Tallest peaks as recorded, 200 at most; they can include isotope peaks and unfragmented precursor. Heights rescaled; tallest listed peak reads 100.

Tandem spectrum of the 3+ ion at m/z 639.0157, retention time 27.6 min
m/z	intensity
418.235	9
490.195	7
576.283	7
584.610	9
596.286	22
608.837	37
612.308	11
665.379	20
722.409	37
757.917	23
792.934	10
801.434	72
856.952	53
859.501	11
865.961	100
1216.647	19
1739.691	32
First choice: ALESANLGGDKLNTIDKR
Est. probability: 90%
Formula: C80H139N25O29
Calculated mass: 1914.0171 Da
Precursor mass error: +4.3 ppm
Explained intensity: 82%
Bonds covered: 8 of 17
Precursor neutral mass: 1914.025 Da
Interpreted peaks: 418.24 = y3, 608.84 = y11++, 665.38 = y12++, 722.41 = y13++, 757.92 = y14++, 792.93 = y15-NH3++, 801.43 = y15++, 856.95 = y16-H2O++, 859.50 = y7, 865.96 = y16++, 1216.65 = y11

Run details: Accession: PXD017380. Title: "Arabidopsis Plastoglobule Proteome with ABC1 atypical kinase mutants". This one is from Arabidopsis thaliana. Conditions of this sample: strain: Col-0; time: 2.5 weeks growth; medium: soil, 16 hour photoperiod. The peptides come from proteins digested with trypsin. The mass spectrometer was Q Exactive.